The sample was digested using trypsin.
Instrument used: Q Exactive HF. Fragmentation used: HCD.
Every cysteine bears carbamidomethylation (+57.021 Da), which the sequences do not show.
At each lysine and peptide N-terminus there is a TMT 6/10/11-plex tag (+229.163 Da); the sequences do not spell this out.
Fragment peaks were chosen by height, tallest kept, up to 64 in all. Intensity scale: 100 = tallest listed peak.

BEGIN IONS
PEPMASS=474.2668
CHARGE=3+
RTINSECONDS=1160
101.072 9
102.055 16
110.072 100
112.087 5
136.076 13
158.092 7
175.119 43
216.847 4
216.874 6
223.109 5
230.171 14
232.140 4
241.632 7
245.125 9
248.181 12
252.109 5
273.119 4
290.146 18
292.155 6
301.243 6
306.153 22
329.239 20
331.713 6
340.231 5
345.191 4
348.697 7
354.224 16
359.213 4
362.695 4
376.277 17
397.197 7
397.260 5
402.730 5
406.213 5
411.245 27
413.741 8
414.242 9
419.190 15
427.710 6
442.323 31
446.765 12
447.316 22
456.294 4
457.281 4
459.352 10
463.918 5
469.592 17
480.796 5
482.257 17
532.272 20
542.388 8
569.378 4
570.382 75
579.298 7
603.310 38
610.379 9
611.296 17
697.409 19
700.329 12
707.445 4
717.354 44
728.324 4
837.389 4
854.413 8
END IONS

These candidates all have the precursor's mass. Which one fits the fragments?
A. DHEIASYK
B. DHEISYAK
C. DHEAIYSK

B; DHEISYAK. Per candidate, the matched b and y ions number 8 for A, 10 for B and 6 for C.

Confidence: 0.99
Matched peaks:
imm E	102.055
imm H	110.072
imm Y	136.076
whole tag	230.171
b2++	241.632
b3++	306.153
b4++	362.695
y1	376.277
b5++	406.213
y2	447.316
b2	482.257
y3	610.379
b3	611.296
y4	697.409